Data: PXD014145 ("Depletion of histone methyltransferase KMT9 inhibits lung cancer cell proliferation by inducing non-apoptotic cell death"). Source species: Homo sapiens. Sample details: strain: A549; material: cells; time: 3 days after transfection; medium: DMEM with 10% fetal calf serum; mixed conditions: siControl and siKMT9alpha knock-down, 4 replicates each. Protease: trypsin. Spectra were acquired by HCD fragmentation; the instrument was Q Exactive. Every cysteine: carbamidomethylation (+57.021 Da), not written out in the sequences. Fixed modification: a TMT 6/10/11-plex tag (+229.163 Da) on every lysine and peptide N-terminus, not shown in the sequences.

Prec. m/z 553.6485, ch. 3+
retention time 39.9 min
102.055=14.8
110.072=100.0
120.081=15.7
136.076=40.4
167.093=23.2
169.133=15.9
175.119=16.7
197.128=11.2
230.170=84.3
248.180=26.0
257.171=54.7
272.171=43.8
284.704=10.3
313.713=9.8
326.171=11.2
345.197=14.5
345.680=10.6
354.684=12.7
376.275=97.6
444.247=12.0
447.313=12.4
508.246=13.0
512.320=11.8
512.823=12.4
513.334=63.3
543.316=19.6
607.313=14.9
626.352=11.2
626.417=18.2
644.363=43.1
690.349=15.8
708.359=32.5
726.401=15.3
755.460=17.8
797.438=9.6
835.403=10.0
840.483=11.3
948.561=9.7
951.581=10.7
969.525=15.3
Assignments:
| m/z | ion |
|---|---|
| 376.275 | y1 +K |
| 513.334 | y2 +H |
| 257.171 | y2++ |
| 626.417 | y3 +L |
| 313.713 | y3++ |
| 755.460 | y4 +E |
| 951.581 | y6 +PV |
| 508.246 | b2 +M[Oxidation]M |
| 607.313 | b3 +V |
| 708.359 | b4 +T |
| 444.247 | b2-CH4SO |
| 543.316 | b3-CH4SO |
| 644.363 | b4-CH4SO |
| 690.349 | b4-H2O |
| 840.483 | b6-CH4SO |
| 969.525 | b7-CH4SO |
| 169.133 | internal PV-CO |
| 197.128 | internal PV |
| 326.171 | internal PVE |
| 102.055 | immonium E |
| 110.072 | immonium H |
| 230.170 | tag ion |
Likeliest peptide: M[Oxidation]MVTPVELHK
Estimated probability: 50%
Could also be: MM[Oxidation]VTPVELHK (45%)
Localization is not certain.
Protein match: 1,25-dihydroxyvitamin D(3) 24-hydroxylase, mitochondrial (CYP24A1, Q07973)
Residues: 252-261
Measured neutral mass: 1657.924 Da